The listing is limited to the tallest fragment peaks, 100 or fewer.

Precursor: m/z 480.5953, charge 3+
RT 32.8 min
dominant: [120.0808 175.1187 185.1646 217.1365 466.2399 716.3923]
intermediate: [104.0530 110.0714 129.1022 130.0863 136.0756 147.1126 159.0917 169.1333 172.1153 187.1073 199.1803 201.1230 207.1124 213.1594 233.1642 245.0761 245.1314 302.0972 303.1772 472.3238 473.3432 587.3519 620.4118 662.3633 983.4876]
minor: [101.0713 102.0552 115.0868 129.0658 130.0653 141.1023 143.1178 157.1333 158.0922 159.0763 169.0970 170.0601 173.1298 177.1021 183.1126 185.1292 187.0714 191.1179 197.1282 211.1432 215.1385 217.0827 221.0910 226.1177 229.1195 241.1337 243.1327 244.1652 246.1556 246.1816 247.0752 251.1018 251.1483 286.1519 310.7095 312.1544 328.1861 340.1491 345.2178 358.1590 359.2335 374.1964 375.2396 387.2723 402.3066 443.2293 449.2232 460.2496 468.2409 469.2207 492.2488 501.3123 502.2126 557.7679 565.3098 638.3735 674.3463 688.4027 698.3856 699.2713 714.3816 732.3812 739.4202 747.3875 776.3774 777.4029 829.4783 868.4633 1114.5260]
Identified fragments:
y1 +R: 175.1187
y3 +LV: 387.2723
y4 +N: 501.3123
y5 +H: 638.3735
y6 +T: 739.4202
y7 +E: 868.4633
y8 +D: 983.4876
y8(2+): 492.2488
y9 +M: 1114.5260
y9(2+): 557.7679
b2 +IV: 213.1594
y1-NH3: 158.0922
a2: 185.1646
int. THNL: 466.2399
immonium E: 102.0552
immonium M: 104.0530
immonium H: 110.0714
Putative peptide: IVLMDETHNLVR
ID confidence: 99%
Other candidates: none
Mods: none
Elemental formula: C62H106N18O19S
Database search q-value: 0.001
Protein match: RNA helicase (PCOR1329_LOCUS17269, A0ABN9RA50)
Residues: 245-256
Precursor neutral mass: 1438.764 Da
Order taken from the database: I1-V2, L10-V11

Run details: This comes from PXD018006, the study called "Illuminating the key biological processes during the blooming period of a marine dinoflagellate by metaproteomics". In terms of species, the sample is from Prorocentrum donghaiense. Sample details: material: cells (field phytoplankton); setting: coastal sea, dinoflagellate bloom area; extract: tryptic peptides, high-pH reversed-phase fraction. enzyme=trypsin. For these measurements the instrument was Q Exactive HF and fragmentation was done by HCD.